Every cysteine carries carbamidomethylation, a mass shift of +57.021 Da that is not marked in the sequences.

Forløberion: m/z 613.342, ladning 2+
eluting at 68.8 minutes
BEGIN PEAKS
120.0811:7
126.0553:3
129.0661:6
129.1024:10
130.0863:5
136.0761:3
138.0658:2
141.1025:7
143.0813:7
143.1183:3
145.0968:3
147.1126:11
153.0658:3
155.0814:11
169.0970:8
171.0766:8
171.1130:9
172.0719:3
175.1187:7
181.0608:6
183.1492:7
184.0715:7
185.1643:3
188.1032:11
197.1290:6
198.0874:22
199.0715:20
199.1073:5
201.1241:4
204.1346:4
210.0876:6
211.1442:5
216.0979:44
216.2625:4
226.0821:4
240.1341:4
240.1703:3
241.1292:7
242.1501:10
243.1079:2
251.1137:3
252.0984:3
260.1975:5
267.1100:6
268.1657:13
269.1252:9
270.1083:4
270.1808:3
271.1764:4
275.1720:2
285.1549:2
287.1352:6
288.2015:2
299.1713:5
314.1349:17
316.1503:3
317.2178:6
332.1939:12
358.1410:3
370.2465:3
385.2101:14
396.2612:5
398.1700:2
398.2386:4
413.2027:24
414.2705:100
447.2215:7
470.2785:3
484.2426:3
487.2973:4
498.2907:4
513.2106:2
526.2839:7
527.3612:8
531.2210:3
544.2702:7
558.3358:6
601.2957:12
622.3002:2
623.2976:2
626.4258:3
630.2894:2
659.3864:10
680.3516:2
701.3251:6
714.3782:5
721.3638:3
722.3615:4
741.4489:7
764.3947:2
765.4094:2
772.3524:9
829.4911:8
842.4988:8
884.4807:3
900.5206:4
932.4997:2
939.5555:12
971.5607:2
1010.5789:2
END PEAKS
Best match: NTAPTDVIPGLK
Confidence: 0.99
Elemental formula: C54H92N14O18
Share of listed intensity explained: 50%
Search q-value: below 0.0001
Protein: DUF1040 family protein (PMI2830, B4EZ70)
Location: 58-69
Protein's organism: Proteus mirabilis
Residues whose order the peaks leave open: N1-T2
Fragment assignments:
- y(1), 147.1126
- y(2), 260.1975
- y(3), 317.2178
- y(4), 414.2705
- y(5), 527.3612
- y(6), 626.4258
- y(7), 741.4489
- y(8), 842.4988
- y(9), 939.5555
- y(9)²⁺, 470.2785
- y(10), 1010.5789
- b(2), 216.0979
- b(3), 287.1352
- y(1)-H2O, 129.1024
- y(1)-NH3, 130.0863
- y(4)-H2O, 396.2612
- b(2)-H2O, 198.0874
- b(2)-NH3, 199.0715
- b(3)-H2O, 269.1252
- b(3)-NH3, 270.1083
- a(2), 188.1032
- int(IPG), 268.1657
- int(PTD), 314.1349
- int(TDV), 316.1503
- int(PTDV), 413.2027
- int(PTDVI), 526.2839
Probably co-isolated: HEYTVAAPAAGLTAAQIR (3+, m/z 613.99): y(1) 175.1187, b(2) 267.1100, y(2) 288.2015, y(4) 487.2973, b(4) 531.2210, y(5) 558.3358, b(5) 630.2894, y(6) 659.3864, b(6) 701.3251, y(8) 829.4911, y(9) 900.5206, y(10) 971.5607

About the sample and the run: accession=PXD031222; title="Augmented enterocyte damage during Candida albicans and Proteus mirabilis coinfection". Species listed for the study: Candida albicans and Proteus mirabilis HI4320. Conditions of this sample: strain: HI4320; medium: KBM cell culture medium; treatment: none (unconditioned medium); time: 5 h. The protein sample was treated with trypsin for digestion. Acquired on Q Exactive HF.